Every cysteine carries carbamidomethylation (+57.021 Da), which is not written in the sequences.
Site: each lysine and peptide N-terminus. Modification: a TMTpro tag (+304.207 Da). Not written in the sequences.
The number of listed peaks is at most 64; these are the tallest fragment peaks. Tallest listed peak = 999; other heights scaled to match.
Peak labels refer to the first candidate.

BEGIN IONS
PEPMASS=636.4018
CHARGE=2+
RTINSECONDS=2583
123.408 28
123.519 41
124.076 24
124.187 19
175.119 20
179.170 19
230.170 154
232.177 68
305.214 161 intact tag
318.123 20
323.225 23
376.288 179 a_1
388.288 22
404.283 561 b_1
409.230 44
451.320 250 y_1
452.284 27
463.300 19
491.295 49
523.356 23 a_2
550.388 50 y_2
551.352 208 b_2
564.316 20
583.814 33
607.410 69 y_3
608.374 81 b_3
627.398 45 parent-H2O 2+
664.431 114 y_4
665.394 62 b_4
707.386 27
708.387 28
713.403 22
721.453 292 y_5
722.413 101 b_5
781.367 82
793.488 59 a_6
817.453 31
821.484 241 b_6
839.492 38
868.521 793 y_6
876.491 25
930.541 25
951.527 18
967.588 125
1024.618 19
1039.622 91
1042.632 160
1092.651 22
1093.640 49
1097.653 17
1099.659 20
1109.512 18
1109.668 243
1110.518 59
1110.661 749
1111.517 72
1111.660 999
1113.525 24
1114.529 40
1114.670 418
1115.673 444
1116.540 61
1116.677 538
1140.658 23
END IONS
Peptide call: VFGGGVK, 99%
Modifications: only the fixed ones | Calculated monoisotopic mass: 1270.7895 Da | Precursor error: -0.3 ppm | Explained intensity: 39% | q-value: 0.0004 | Source protein: DmX-like protein 2 (Dmxl2, Q8BPN8) | Location: 2379-2385 | Species: Mus musculus | Precursor neutral mass: 1270.789 Da | Termini: one end was not made by the enzyme | Residues whose order the peaks leave open: none

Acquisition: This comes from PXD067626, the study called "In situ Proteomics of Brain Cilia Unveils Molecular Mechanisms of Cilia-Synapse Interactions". In terms of species, the sample is from Mus musculus. Sample conditions: extract: streptavidin-enriched biotinylated proteins; fraction: fraction 10. Enzyme: trypsin. How were the ions fragmented? By HCD.